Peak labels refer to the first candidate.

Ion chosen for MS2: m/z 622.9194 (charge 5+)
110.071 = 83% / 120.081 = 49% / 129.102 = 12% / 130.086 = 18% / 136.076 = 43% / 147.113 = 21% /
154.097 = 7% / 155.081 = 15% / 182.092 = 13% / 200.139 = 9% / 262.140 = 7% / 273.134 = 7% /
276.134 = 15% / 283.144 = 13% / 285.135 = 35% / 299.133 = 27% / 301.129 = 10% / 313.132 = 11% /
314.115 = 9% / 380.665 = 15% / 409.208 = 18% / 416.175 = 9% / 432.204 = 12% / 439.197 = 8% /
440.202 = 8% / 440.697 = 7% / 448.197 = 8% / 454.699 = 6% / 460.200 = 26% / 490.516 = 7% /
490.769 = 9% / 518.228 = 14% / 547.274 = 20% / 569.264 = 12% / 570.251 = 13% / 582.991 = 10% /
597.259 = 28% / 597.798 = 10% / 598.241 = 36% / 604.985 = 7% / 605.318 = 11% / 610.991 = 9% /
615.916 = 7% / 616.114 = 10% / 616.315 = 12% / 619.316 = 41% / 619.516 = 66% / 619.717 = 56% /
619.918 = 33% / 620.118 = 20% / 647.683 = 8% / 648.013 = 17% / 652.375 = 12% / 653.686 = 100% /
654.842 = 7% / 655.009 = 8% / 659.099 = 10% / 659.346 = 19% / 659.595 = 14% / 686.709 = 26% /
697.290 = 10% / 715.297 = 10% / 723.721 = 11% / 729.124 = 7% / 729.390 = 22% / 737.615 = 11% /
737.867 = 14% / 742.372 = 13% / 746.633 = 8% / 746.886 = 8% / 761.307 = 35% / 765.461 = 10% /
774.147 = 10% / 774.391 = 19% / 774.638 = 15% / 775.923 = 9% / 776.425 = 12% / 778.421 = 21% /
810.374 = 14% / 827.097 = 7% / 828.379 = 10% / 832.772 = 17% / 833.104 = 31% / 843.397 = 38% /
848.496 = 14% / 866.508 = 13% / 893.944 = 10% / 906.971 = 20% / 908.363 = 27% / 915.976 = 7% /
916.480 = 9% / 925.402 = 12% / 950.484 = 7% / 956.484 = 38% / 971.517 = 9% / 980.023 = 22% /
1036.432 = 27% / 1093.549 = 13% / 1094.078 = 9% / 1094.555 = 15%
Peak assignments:
| m/z | ion |
|---|---|
| 147.113 | y1 +K |
| 262.140 | y2 +D |
| 409.208 | y3 +F |
| 843.397 | y6 +YRD |
| 956.484 | y7 +L |
| 1093.549 | y8 +H |
| 547.274 | y8²⁺ |
| 597.798 | y9²⁺ +T |
| 582.991 | y14³⁺ |
| 980.023 | y16²⁺ +PD |
| 653.686 | y16³⁺ |
| 686.709 | y17³⁺ +V |
| 729.390 | y18³⁺ +Q |
| 778.421 | y19³⁺ +F |
| 832.772 | y20³⁺ +Y |
| 925.402 | b7 |
| 950.484 | b23³⁺ |
| 129.102 | y1-H2O |
| 130.086 | y1-NH3 |
| 971.517 | y16-NH3²⁺ |
| 182.092 | b2-H2O |
| 313.132 | b3-H2O |
| 314.115 | b3-NH3 |
| 460.200 | b4-H2O |
| 597.259 | b5-H2O |
| 598.241 | b5-NH3 |
| 299.133 | b5-H2O²⁺ |
| 761.307 | b6-NH3 |
| 380.665 | b6-H2O²⁺ |
| 1036.432 | b8-NH3 |
| 518.228 | b8-H2O²⁺ |
| 893.944 | b15-NH3²⁺ |
| 619.316 | precursor-H2O⁵⁺ |
| 619.516 | precursor-NH3⁵⁺ |
| 273.134 | HY-CO internal |
| 276.134 | FQ internal |
| 285.135 | FH internal |
| 301.129 | HY internal |
| 416.175 | MFH internal |
| 439.197 | YFQ internal |
| 448.197 | FHY internal |
| 652.375 | PDRLGI internal |
| 110.071 | imm. H |
| 120.081 | imm. F |
| 136.076 | imm. Y |
| 619.717 | precursor-NH3⁵⁺ iso1 |
| 619.918 | precursor-NH3⁵⁺ iso2 |
| 620.118 | precursor-NH3⁵⁺ iso3 |
| 833.104 | y20³⁺ iso1 |
| 1094.555 | y8 iso1 |
First choice: QAMFHYFQVPDRLGILTHLYRDFDK
Conf.: firm
Runners-up: none
Modifications: none; Formula: C145H212N38O37S; Backbone bonds with an ion: 13 of 24; Protein: N-acetyl-D-glucosamine kinase (NAGK, Q9UJ70); Protein positions: 186-210; Protein's organism: Homo sapiens; Residues the ladder does not order: Q1-H5, P10-D11, R12-L16, Y20-D22

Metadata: The sample analysed here came from Homo sapiens. Enzymatic digestion was performed using trypsin. Dissociation method: HCD.